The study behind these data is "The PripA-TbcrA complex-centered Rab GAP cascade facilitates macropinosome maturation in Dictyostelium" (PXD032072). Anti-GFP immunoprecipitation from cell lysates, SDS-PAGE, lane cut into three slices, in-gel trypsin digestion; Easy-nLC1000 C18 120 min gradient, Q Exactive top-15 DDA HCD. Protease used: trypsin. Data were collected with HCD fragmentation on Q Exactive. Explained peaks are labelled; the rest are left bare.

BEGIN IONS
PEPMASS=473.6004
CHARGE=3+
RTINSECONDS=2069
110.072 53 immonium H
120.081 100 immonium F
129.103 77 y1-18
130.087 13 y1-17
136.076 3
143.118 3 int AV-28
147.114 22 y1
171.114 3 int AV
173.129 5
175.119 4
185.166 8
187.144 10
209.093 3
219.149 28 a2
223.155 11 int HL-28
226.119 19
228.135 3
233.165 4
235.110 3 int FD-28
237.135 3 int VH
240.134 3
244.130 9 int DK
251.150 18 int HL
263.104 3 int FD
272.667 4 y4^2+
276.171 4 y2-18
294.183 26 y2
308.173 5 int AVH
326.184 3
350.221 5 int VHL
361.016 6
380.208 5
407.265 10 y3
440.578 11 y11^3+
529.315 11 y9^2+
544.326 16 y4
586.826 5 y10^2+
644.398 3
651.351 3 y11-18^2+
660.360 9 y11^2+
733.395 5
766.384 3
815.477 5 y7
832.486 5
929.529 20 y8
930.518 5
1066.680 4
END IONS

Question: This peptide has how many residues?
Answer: Residues: 12.

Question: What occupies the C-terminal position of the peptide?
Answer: Lysine (K).

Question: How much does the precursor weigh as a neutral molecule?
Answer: 1417.779 Da. Working: subtract the proton mass 1.00728 from the m/z, then multiply by 3.

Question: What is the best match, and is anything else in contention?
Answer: VFDKNTAVHLFK
Assignment confidence: 99%
Alternatives: n/a